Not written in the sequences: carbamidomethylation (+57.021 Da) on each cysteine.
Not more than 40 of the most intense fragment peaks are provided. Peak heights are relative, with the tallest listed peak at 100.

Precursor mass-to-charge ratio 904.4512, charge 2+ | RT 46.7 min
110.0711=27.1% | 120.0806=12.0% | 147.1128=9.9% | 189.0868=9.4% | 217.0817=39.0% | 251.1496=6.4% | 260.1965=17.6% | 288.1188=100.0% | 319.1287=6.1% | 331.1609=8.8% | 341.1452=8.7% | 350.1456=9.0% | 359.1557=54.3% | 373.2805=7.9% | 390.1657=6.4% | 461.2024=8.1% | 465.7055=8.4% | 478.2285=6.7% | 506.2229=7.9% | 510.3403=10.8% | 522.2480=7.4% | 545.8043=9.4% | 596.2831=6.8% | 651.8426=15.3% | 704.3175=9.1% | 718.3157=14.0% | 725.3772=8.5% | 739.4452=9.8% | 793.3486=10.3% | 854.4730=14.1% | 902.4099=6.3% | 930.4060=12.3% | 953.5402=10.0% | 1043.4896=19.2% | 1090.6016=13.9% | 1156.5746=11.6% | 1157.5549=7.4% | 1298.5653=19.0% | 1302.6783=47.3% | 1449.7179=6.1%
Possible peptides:
- SEAAFPDHVDTQHLIK (99%)
Modifications: none
Chemical formula: C80H122N22O26
Intensity explained: 78%
Precursor neutral mass: 1806.888 Da
Order not fixed by the main ion series: S1-E2, P6-D7, T11-Q12
Annotated peaks:
  147.1128 y1
  260.1965 y2
  373.2805 y3
  510.3403 y4
  739.4452 y6
  854.4730 y7
  953.5402 y8
  1090.6016 y9
  545.8043 y9(2+)
  1302.6783 y11
  651.8426 y11(2+)
  725.3772 y12(2+)
  217.0817 b2
  288.1188 b3
  359.1557 b4
  506.2229 b5
  1298.5653 b12
  341.1452 b4-H2O
  189.0868 a2
  331.1609 a4
  478.2285 a5
  251.1496 int. HL
  350.1456 int. PDH
  110.0711 Imm-H
  120.0806 Imm-F

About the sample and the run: organism=Homo sapiens. Sample details: clinical group: histologically normal; time: adult; material: retina; extract: basic reversed-phase peptide fractionation; method: basic reversed-phase fractionation, LTQ Orbitrap Elite; fraction: 05. Digestion: trypsin. Fragmentation was carried out by HCD.